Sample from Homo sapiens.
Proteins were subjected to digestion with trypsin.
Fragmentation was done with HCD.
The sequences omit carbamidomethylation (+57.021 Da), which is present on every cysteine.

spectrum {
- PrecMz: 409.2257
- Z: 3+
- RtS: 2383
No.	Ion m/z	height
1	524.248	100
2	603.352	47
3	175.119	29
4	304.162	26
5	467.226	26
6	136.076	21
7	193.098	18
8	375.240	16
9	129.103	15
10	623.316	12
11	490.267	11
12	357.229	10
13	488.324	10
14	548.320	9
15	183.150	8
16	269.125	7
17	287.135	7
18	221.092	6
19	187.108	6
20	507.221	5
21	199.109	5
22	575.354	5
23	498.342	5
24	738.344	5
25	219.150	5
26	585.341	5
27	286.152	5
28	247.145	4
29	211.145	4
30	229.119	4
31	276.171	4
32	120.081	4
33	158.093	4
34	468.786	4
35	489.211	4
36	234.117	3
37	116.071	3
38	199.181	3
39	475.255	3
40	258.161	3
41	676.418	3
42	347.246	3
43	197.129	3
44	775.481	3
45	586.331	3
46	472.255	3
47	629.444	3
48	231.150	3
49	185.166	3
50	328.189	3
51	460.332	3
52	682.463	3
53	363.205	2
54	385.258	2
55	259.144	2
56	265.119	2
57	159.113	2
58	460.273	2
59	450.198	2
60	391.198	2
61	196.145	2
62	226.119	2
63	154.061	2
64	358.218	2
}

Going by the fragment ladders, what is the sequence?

The precursor ion (m/z 409.2257, charge 3+) has a neutral mass of 1224.655 Da.

y-ion ladder, read starting at the C-terminus, from H2O plus a proton (19.018):
y1 175.119: +156.101 = R
y2 304.162: +129.043 = E
y3 467.226: +163.064 = Y
y4 524.248: +57.022 = G
y5 623.316: +99.068 = V
y6 738.344: +115.028 = D
Delta mass, final y ion to intact peptide (MH+): 487.32 = a gap of unknown composition

b ladder from the N-terminus, baseline proton = 1.007:
b2 276.171: +275.164 = a gap consistent with F + K
b3 375.240: +99.069 = V
b4 488.324: +113.084 = L/I
b5 603.352: +115.028 = D

Reading, N- to C-terminus: <275.164>VLDVGYER (unresolved stretches are given as masses). Leu and Ile weigh the same, so both are written L.

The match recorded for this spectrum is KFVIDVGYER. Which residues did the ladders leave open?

The gap of 275.164 is KF, calculated 275.163.
Whole peptide: calculated 1224.650 Da, measured 1224.655.

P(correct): 0.99
Peak assignments: 120.081 -> immonium F | 136.076 -> immonium Y | 158.093 -> y1-NH3 | 175.119 -> y1 | 193.098 -> int GY-CO | 219.150 -> int FV-CO | 221.092 -> int GY | 229.119 -> int ID | 234.117 -> y3^2+ | 247.145 -> int FV | 258.161 -> b2-H2O | 259.144 -> b2-NH3 | 276.171 -> b2 | 286.152 -> y2-H2O | 287.135 -> y2-NH3 | 304.162 -> y2 | 328.189 -> int VID | 347.246 -> a3 | 357.229 -> b3-H2O | 375.240 -> b3 | 450.198 -> y3-NH3 | 460.332 -> a4 | 467.226 -> y3 | 475.255 -> int FVID | 488.324 -> b4 | 507.221 -> y4-NH3 | 524.248 -> y4 | 575.354 -> a5 | 585.341 -> b5-H2O | 586.331 -> b5-NH3 | 603.352 -> b5 | 623.316 -> y5 | 738.344 -> y6